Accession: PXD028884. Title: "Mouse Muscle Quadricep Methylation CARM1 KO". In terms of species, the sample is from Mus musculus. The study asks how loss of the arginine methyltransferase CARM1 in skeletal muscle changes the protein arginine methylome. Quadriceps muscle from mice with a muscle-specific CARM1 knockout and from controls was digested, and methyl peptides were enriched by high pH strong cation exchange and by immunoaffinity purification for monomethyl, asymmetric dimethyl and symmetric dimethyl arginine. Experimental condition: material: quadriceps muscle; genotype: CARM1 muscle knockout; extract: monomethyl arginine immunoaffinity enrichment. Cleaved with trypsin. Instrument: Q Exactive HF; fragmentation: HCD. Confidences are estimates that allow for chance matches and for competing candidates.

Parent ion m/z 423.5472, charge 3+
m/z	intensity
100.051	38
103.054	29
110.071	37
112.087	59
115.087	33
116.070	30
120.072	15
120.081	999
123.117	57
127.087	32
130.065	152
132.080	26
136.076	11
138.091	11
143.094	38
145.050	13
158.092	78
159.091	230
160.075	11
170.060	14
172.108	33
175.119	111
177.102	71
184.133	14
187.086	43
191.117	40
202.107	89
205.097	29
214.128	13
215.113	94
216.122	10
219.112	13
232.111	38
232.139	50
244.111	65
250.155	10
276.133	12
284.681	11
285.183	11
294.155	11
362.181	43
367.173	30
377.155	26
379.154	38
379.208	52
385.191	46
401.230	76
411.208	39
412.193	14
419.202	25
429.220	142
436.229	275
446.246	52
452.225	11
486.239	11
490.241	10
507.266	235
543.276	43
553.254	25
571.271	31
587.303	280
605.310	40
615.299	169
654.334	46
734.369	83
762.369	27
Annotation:
- y1 +R, 175.12
- y2 +G, 232.14
- y3 +F, 379.21
- y4 +G, 436.23
- y5 +A, 507.27
- y6 +F, 654.33
- b1 +[Carbamidomethyl]-R, 214.13
- b4 +GGT, 429.22
- b4++, 215.11
- b5 +W, 615.30
- b6 +F, 762.37
- y1-NH3, 158.09
- y3-NH3, 362.18
- y4-NH3, 419.20
- y5-NH3, 490.24
- b4-H2O, 411.21
- b4-NH3, 412.19
- a5, 587.30
- a6, 734.37
- internal GF-CO, 177.10
- internal FA-CO, 191.12
- internal GF, 205.10
- internal FA, 219.11
- internal FAG, 276.13
- imm(R-NH3), 112.09
- imm(F), 120.08
- imm(W), 159.09
Ranking: {"[Carbamidomethyl]-RGGTWFAGFGR": "likely, 70%"}